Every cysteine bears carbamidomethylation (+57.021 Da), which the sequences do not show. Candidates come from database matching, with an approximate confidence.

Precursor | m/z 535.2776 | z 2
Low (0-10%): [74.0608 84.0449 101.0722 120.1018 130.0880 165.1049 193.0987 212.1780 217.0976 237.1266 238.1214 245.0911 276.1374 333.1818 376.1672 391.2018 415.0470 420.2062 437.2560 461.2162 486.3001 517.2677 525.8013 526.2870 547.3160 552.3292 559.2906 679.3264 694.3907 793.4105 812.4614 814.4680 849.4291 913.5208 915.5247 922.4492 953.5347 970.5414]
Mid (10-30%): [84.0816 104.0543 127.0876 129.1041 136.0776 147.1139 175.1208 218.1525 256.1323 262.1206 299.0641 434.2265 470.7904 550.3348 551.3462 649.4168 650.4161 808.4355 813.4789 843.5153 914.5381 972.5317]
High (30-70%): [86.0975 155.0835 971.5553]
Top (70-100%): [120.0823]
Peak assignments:
120.0823  immonium F
86.0975  immonium L/I
129.1041  y1-H2O+
218.1525  y2+
262.1206  b2+
84.0816  immonium K-NH3
434.2265  y4+
808.4355  y7+
147.1139  y1+
694.3907  y6+
547.3160  y5+
130.0880  y1-NH3+
245.0911  b2-NH3+
922.4492  y8+
376.1672  b3+
333.1818  y3+
74.0608  immonium T
Sequence: FNNFLTDAK - 0.99
PTMs: none | Elemental formula: C49H72N12O15 | Monoisotopic mass: 1068.5240 Da | Error: +15.5 ppm | Intensity explained: 35% | Backbone bonds with an ion: 8 of 8 | From protein: Serrate RNA effector molecule homolog (SRRT, Q9BXP5) | Species: Homo sapiens | Residues the ladder does not order: none

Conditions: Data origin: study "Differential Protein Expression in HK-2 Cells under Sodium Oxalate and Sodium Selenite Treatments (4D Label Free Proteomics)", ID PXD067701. Species: Homo sapiens. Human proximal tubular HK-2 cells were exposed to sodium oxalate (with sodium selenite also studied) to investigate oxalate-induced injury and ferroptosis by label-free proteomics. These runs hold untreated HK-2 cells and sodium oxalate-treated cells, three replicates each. Conditions of this sample: strain: HK-2; material: cells. The enzyme used for digestion was trypsin. Measured on Q Exactive (HCD).